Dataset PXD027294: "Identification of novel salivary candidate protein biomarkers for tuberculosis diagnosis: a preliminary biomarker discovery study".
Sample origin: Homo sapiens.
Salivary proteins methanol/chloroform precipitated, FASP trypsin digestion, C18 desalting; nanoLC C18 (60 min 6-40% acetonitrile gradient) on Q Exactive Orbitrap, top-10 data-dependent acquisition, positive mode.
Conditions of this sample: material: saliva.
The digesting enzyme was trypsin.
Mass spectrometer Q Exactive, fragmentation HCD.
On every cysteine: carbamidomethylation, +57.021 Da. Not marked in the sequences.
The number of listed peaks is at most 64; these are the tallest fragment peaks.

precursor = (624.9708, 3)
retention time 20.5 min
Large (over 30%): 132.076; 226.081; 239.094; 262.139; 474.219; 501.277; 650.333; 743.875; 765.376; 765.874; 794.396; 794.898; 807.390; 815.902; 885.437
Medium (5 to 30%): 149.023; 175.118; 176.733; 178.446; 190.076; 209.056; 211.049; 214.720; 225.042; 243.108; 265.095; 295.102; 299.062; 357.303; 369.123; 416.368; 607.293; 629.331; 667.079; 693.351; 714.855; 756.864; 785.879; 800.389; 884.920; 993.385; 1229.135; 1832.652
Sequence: NQTTEMR[+0.9840]PERQPQTR (confidence 0.40) or NQTTEMRPER[+0.9840]QPQTR (confidence 0.35) or NQTTEMRPERQ[+0.9840]PQTR (confidence 0.10) or something unlisted (confidence 0.15)
The fragments leave the site open.
From protein: Cornulin (CRNN, Q9UBG3) | Protein positions: 201-215 | Protein's organism: Homo sapiens
Fragment annotation for the first candidate: 815.902 (y13++); 765.874 (y12++ 13C); 765.376 (y12++); 807.390 (y13-NH3++); 501.277 (y4); 650.333 (y10++); 226.081 (b2-NH3); 714.855 (y11++); 756.864 (y12-NH3++); 175.118 (y1); 629.331 (y5); 243.108 (b2)